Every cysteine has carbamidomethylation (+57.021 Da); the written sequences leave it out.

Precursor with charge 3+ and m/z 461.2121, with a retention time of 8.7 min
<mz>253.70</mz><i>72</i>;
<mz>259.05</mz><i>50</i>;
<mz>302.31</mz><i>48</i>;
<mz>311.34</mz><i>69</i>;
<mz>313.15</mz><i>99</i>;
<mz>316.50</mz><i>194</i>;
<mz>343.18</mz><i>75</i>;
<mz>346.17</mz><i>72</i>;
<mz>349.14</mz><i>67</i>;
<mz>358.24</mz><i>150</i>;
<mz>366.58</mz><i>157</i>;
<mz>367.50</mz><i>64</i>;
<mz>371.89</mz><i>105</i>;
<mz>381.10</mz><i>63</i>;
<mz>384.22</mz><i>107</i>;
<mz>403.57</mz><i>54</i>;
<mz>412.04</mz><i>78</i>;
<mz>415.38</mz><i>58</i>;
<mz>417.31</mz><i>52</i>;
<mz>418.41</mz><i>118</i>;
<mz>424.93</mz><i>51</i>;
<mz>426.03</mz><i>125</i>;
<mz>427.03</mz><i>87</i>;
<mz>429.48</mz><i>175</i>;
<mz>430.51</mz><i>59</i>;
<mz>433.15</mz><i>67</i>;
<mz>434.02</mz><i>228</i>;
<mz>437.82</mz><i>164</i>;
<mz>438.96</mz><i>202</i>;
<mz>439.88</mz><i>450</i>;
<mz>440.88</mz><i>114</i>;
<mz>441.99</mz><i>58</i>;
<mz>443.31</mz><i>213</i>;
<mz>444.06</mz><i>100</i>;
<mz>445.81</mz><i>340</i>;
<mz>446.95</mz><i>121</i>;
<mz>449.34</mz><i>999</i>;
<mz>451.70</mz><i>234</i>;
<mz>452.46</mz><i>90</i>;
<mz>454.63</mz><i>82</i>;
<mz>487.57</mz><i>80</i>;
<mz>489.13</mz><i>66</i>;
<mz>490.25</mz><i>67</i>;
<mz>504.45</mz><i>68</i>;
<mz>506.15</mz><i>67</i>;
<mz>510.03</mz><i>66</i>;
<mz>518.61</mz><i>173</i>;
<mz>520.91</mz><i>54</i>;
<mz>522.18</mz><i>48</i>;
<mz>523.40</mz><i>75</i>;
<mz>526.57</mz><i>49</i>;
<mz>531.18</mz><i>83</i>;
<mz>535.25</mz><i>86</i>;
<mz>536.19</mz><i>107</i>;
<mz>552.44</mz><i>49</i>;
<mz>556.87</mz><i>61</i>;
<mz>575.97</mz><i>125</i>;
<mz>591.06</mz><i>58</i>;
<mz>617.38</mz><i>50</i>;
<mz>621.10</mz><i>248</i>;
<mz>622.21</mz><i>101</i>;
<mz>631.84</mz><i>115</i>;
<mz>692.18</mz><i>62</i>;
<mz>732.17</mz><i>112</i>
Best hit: KAIAM[Oxidation]TT[Formyl]DCNGR
Reliability: 65%
Close rivals: KAIAM[Oxidation]T[Formyl]TDCNGR, probability 20%
From protein: Phosphoribosylformylglycinamidine synthase subunit PurL (purL, A0A2T5IIH5)
Residues: 458-469
Marked peaks (top candidate): 346.17 [y_3], 506.15 [y_4], 621.10 [y_5], 426.03 [y_7 2+], 535.25 [y_9 2+], 313.15 [b_3], 384.22 [b_4], 531.18 [b_5], 438.96 [b_8 2+], 518.61 [b_9 2+], 575.97 [b_10 2+], 622.21 [y_5 13C]

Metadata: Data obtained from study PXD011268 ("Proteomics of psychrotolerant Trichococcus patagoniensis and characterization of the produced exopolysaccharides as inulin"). Organism of origin: Trichococcus patagoniensis. Conditions of this sample: strain: DSM 18806T; material: cells; treatment: growth at 30 °C; extract: French press lysate, in-gel tryptic digest; fraction: gel slice a. Proteins were cut into peptides with trypsin. Mass spectrometer LTQ Orbitrap, fragmentation CID. Expect fragment mass errors of up to 0.5 m/z.